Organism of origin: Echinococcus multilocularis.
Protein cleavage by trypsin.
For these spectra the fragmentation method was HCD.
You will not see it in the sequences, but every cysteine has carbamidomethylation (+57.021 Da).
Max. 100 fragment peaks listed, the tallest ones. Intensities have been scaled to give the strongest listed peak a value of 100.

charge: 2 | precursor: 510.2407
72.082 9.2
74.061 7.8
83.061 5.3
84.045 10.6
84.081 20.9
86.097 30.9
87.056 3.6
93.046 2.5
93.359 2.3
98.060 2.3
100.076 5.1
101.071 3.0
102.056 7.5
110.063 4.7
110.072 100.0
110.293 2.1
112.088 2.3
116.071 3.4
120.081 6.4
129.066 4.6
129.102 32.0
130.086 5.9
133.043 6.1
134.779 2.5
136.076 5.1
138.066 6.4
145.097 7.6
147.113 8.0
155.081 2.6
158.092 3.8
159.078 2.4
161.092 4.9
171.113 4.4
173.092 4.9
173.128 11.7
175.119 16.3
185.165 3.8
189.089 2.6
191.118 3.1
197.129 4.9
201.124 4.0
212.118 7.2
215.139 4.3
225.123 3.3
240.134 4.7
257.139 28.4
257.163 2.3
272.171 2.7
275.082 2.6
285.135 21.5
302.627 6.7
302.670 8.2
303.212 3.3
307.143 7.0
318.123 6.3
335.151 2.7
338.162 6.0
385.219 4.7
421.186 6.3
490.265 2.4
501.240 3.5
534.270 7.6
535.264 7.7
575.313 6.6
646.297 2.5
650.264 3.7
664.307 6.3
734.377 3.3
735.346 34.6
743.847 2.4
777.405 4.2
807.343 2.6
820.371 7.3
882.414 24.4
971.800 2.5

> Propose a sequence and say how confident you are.
HFAESLCR (near certain)

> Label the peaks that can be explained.
175.12: y1; 335.15: y2; 535.26: y4; 664.31: y5; 735.35: y6; 882.41: y7; 285.14: b2; 158.09: y1-NH3; 318.12: y2-NH3; 646.30: y5-H2O; 338.16: b3-H2O; 257.14: a2; 501.24: parent-H2O^2; 173.13: internal-SL-CO; 201.12: internal-SL; 84.05: Imm-E-H2O; 86.10: Imm-L/I; 102.06: Imm-E; 110.07: Imm-H; 112.09: Imm-R-NH3; 120.08: Imm-F; 133.04: Imm-C(cam)

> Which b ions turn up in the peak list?
b2.